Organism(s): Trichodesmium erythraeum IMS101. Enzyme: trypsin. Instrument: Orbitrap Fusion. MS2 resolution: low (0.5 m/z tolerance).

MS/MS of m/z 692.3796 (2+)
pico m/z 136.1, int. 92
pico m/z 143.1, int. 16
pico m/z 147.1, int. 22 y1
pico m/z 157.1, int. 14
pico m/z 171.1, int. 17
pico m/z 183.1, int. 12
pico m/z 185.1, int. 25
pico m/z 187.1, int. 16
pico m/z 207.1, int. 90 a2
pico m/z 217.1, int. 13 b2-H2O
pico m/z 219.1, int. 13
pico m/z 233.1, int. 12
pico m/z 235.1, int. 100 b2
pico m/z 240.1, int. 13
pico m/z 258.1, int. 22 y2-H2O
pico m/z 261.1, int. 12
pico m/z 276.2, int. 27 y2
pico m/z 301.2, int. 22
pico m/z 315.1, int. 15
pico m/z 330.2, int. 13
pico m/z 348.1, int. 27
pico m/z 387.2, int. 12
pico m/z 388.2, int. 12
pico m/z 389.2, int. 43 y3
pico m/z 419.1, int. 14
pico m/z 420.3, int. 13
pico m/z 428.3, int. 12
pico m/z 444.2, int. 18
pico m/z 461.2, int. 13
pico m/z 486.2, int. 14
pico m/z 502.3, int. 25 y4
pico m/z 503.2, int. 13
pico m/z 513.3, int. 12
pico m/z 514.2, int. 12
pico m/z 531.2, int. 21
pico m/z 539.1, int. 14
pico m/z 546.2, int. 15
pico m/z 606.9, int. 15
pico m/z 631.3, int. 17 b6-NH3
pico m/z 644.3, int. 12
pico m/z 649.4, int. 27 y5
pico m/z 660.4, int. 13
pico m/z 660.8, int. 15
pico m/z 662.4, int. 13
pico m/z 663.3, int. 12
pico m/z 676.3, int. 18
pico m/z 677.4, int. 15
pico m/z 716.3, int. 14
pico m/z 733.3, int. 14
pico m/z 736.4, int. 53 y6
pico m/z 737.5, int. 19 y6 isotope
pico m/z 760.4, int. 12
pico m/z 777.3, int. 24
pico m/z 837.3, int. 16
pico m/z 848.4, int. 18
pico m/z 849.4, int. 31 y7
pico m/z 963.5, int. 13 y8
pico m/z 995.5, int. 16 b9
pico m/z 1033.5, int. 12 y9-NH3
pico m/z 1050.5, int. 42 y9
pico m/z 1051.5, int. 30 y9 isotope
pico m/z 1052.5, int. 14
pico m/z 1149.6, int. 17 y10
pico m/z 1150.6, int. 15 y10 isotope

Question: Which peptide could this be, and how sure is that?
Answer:
#1 YAVSNLSFIIEK - secure

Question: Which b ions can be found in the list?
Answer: b2 and b9.

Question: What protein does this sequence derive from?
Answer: Sucraseferredoxin-like (Tery_3033, Q10ZZ0), residues 309 to 320.

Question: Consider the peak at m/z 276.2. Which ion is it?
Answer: m/z 276.2 is due to y2, that is, the last 2 residues (EK), charge 1+.